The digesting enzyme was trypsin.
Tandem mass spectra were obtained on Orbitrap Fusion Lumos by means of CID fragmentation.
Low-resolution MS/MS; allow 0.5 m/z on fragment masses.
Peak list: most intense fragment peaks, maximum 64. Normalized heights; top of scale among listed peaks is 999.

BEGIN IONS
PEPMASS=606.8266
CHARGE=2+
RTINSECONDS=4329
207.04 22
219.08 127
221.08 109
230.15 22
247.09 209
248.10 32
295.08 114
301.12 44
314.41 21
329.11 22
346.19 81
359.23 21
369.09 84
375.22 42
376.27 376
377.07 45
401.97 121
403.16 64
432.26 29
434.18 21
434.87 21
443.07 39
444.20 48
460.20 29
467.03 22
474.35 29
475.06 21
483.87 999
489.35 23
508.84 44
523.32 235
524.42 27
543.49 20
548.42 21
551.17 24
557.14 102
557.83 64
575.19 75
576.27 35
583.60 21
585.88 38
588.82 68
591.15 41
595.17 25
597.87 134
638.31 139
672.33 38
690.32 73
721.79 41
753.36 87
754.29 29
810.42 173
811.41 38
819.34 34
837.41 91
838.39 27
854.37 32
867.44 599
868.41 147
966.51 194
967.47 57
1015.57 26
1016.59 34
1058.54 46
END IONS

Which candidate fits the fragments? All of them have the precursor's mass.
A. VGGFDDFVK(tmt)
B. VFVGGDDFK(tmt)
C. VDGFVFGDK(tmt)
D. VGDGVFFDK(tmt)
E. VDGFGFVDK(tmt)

The answer is B. The b and y ions that match come to 6 for A, 17 for B, 4 for C, 7 for D and 4 for E.

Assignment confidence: confident
Marked peaks: {"483.87": "y7²⁺", "867.44": "y6", "376.27": "y1", "523.32": "y2", "247.09": "b2", "966.51": "y7", "810.42": "y5", "868.41": "y6 M+1", "638.31": "y3", "597.87": "parent-H2O²⁺", "219.08": "a2", "557.14": "y8²⁺ or b6-H2O", "837.41": "b8", "753.36": "y4", "346.19": "b3", "575.19": "b6", "690.32": "b7", "967.47": "y7 M+1", "375.22": "a4", "811.41": "y5 M+1", "672.33": "b7-H2O", "576.27": "b6 M+1", "819.34": "b8-H2O", "754.29": "y4 M+1", "432.26": "a5", "460.20": "b5", "838.39": "b8 M+1", "524.42": "y2 M+1", "434.18": "y6²⁺", "359.23": "y1-NH3"}